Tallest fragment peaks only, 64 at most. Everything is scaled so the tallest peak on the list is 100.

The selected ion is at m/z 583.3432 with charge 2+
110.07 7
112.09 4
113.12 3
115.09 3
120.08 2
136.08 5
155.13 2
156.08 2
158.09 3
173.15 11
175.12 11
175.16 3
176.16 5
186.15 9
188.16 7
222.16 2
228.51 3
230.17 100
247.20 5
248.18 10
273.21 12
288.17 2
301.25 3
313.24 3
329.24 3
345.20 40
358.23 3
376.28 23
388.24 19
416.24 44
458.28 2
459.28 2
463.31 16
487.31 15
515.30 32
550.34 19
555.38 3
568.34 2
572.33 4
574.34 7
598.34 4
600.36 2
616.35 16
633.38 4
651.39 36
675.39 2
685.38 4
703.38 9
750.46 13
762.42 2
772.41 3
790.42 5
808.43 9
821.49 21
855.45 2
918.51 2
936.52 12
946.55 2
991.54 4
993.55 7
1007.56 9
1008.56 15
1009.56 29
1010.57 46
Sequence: [+229.1629]-DAVTSSK[+229.1629] (0.99)
Modified residues: a TMT 6/10/11-plex tag on the N-terminus and a TMT 6/10/11-plex tag on K7
Chemical formula: C44[13C]8H90N10[15N]2O17
Calculated mass: 1164.6756 Da
Precursor error: -3.2 ppm
Share of listed intensity explained: 61%
Cleavages seen: 6 of 6
Organism: Saccharomyces cerevisiae
Precursor neutral mass: 1164.672 Da
Peak identities:
110.07 7 ?
112.09 4 ?
113.12 3 ?
115.09 3 ?
120.08 2 ?
136.08 5 ?
155.13 2 ?
156.08 2 ?
158.09 3 ?
173.15 11 ?
175.12 11 ?
175.16 3 ?
176.16 5 ?
186.15 9 ?
188.16 7 ?
222.16 2 ?
228.51 3 ?
230.17 100 cleaved tag
247.20 5 ?
248.18 10 ?
273.21 12 ?
288.17 2 ?
301.25 3 ?
313.24 3 ?
329.24 3 ?
345.20 40 b1
358.23 3 ?
376.28 23 y1
388.24 19 a2
416.24 44 b2
458.28 2 ?
459.28 2 ?
463.31 16 y2
487.31 15 a3
515.30 32 b3
550.34 19 y3
555.38 3 ?
568.34 2 ?
572.33 4 ?
574.34 7 prec-H2O²⁺
598.34 4 b4-H2O
600.36 2 ?
616.35 16 b4
633.38 4 y4-H2O
651.39 36 y4
675.39 2 a5
685.38 4 b5-H2O
703.38 9 b5
750.46 13 y5
762.42 2 a6
772.41 3 b6-H2O
790.42 5 b6
808.43 9 ?
821.49 21 y6
855.45 2 ?
918.51 2 ?
936.52 12 ?
946.55 2 ?
991.54 4 ?
993.55 7 ?
1007.56 9 ?
1008.56 15 ?
1009.56 29 ?
1010.57 46 ?

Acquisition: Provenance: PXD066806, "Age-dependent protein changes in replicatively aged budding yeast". Derived from Saccharomyces cerevisiae. Sample conditions: strain: BY4743 (diploid); material: isolated nuclei. The proteins had been digested by trypsin. Which instrument? Q Exactive.